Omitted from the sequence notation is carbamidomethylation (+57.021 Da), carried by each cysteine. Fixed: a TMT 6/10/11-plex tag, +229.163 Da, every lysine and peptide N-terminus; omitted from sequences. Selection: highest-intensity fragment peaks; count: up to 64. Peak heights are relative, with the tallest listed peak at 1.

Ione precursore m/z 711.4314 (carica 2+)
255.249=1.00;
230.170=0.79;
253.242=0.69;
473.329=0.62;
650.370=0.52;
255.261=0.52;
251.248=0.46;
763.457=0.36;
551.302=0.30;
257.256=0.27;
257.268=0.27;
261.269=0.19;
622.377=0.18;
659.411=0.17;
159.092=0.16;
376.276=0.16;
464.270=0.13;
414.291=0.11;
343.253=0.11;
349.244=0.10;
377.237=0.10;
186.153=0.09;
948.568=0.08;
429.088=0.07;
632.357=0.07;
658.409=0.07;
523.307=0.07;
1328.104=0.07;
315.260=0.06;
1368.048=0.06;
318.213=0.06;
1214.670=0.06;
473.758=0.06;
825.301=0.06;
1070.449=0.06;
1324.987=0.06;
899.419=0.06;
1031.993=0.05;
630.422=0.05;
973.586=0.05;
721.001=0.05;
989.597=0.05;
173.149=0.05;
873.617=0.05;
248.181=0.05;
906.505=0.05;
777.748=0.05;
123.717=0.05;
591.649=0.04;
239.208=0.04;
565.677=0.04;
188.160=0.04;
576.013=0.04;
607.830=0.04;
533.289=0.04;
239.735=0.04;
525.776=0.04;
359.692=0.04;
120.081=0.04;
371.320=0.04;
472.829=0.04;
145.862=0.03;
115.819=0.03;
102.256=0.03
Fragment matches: {"y1": 376.28, "y2": 473.33, "y3": 659.41, "b1": 377.24, "b2": 464.27, "b3": 551.30, "b4": 650.37, "b5": 763.46, "b3-18": 533.29, "b4-18": 632.36, "a1": 349.24, "a4": 622.38, "Imm-F": 120.08, "Imm-W": 159.09, "tag ion": 230.17}
Peptide: FSSVIWPK
Match confidence: 99%
Modified residues: only the fixed ones
Chemical formula: C64[13C]8H110N12[15N]2O15
Bonds covered: 7 of 7
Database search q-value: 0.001
Protein: Isoamyl acetate-hydrolyzing esterase 1 homolog (A0A3Q2GHE6)
Species: Cyprinodon variegatus
Measured neutral mass: 1420.848 Da

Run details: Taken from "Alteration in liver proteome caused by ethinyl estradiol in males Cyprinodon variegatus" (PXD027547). The sample under study is from Cyprinodon variegatus. Recorded for this sample: run type: fraction series; material: liver; sex: male; TMT mix: 5 ethinyl estradiol 100 ng/L pools and 5 solvent control (DMSO) pools; time: 7 days exposure. Peptides were produced with trypsin as the protease. Spectra were acquired on LTQ Orbitrap Elite.